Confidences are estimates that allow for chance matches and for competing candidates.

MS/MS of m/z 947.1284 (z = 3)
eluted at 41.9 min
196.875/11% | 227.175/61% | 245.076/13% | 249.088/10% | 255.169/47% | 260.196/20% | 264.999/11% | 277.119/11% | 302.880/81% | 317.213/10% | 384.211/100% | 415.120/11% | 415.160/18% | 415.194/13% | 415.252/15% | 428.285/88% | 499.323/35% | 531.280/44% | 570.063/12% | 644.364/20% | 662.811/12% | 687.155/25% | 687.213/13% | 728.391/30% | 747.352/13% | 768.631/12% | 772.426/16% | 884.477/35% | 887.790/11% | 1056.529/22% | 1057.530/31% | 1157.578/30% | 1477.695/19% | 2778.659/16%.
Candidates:
1. (ac)-IVEFLQSFDEITAM(ox)TGDGVNDAPALK - 0.40
2. something else - 0.60
Measured neutral mass: 2838.363 Da
Peaks accounted for:
  227.175 a2
  245.076 internal DE
  249.088 internal M(ox)T
  255.169 b2
  260.196 y2
  277.119 internal EF
  384.211 b3
  428.285 y4
  499.323 y5
  531.280 b4
  644.364 b5
  728.391 y7
  772.426 b6
  884.477 y9
  1056.529 y11
  1157.578 y12

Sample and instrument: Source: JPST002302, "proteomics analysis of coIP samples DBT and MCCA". The sample under study is from Mus musculus. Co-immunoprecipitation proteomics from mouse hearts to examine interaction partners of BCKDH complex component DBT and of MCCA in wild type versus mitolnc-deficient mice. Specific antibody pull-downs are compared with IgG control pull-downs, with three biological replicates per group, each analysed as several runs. Sample details: treatment: anti-MCCA antibody pull-down. Digestion of the proteins employed trypsin. Measured on Q Exactive (HCD).